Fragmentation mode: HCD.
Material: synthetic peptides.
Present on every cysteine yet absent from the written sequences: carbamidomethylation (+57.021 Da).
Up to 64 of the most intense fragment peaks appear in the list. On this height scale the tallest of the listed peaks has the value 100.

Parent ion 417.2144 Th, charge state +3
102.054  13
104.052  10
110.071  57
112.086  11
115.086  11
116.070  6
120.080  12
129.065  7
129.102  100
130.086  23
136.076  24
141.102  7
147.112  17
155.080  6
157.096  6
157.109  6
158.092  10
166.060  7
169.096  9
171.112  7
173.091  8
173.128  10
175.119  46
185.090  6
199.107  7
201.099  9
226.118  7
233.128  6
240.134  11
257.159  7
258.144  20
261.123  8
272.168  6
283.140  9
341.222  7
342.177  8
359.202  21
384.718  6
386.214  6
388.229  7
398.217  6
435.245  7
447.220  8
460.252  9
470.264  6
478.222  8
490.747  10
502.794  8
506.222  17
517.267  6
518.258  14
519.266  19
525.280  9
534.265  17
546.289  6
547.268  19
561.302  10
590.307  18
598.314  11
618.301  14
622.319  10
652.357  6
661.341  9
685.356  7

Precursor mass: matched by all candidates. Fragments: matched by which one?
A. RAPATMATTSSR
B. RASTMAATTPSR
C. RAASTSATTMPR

RASTMAATTPSR, choice B.

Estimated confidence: very strong, 99%
Matched peaks: {"M immonium": 104.052, "R-NH3 immonium": 112.086, "y(1)-H2O": 157.109, "b(3)^2": 158.092, "y(1)": 175.119, "y(3)-NH3": 342.177, "y(3)": 359.202, "b(4)-H2O": 398.217, "y(4)": 460.252, "b(5)": 547.268, "y(5)": 561.302, "a(6)": 590.307, "b(6)": 618.301, "y(7)-H2O": 685.356}